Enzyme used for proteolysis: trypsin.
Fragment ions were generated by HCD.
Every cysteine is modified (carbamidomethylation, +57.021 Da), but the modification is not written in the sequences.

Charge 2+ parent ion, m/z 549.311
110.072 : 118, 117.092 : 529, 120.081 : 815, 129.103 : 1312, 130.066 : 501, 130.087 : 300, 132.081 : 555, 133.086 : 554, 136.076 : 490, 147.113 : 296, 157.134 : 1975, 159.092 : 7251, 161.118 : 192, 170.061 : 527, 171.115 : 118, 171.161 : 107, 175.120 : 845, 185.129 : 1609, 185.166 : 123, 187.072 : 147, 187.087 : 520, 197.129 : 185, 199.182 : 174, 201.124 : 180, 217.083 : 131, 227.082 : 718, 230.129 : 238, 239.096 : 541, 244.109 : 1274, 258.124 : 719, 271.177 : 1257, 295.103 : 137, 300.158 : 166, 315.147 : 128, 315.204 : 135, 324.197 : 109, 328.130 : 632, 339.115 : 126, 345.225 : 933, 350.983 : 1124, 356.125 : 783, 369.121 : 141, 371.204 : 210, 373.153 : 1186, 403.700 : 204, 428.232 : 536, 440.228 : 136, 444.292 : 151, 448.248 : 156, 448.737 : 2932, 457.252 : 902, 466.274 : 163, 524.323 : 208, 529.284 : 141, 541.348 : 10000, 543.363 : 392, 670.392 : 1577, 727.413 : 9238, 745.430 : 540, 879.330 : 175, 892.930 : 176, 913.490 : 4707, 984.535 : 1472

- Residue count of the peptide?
  10 amino acid residues.

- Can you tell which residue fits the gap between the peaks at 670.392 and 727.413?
  The gap amounts to 57.021; the matching residue is glycine (G) at residue mass 57.021.

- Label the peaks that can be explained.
  - y1, 175.120
- y3, 345.225
- y4, 444.292
- y5, 541.348
- y5^2, 271.177
- y6, 670.392
- y7, 727.413
- y8, 913.490
- y8^2, 457.252
- y9, 984.535
- b2, 185.129
- b3, 371.204
- b4, 428.232
- y5-17, 524.323
- y8-17^2, 448.737
- a2, 157.134
- int. GL, 171.115
- int. GQ(+0.98), 187.072
- int. PV, 197.129
- int. AW-28, 230.129
- int. WG, 244.109
- int. AW, 258.124
- int. AWG, 315.147
- int. WGQ(+0.98), 373.153
- W immonium, 159.092

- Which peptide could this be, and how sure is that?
  LAWGQ(+0.98)PVGLR
ID confidence: 0.99

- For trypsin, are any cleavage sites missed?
  Count: 0.

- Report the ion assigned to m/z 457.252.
  At m/z 457.252 the ion is y8^2, which denotes the last 8 residues (WGQPVGLR), charge 2+.